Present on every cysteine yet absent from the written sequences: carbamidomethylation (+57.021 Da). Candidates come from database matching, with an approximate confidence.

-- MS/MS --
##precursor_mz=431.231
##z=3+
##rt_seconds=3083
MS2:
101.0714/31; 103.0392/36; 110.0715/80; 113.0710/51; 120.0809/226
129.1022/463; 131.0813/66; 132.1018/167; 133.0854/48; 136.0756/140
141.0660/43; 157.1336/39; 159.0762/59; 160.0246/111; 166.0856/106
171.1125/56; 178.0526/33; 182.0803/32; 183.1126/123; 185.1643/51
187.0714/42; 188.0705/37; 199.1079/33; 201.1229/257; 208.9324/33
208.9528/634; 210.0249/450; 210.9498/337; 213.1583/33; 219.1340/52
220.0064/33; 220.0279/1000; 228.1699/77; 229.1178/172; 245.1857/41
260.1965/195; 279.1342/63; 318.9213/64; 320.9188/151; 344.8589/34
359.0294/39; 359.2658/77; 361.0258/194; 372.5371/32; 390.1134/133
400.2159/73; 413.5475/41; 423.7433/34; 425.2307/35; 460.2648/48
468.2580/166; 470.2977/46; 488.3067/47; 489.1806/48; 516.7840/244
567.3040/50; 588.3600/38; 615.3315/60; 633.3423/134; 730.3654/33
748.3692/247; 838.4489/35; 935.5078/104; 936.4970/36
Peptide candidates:
- GTTPPSYKVRW [90%]
Molecular formula: C60H90N16O16 | Matched intensity: 14% | Cleavages seen: 6 of 10 | Protein's organism: Homo sapiens
Fragment assignments:
y3	460.2648
y4	588.3600
y6	838.4489
y7	935.5078
y7(2+)	468.2580
y8(2+)	516.7840
y8(3+)	344.8589
y9(2+)	567.3040
b2	159.0762
b2-H2O	141.0660
a2	131.0813
precursor-H2O(3+)	425.2307
immonium Y	136.0756

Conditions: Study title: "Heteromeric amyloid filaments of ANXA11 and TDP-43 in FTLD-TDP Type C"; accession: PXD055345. The origin of the sample is Homo sapiens. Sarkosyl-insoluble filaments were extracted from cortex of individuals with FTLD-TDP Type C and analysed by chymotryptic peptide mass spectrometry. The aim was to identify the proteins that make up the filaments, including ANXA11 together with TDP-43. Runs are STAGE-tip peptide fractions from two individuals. Sample conditions: material: prefrontal cortex, sarkosyl-insoluble filament extract; clinical group: FTLD-TDP type C; extract: sarkosyl-insoluble, chymotrypsin digest; fraction: 1. The digest was prepared with chymotrypsin. Precursors were fragmented using HCD; instrument: Q Exactive Plus.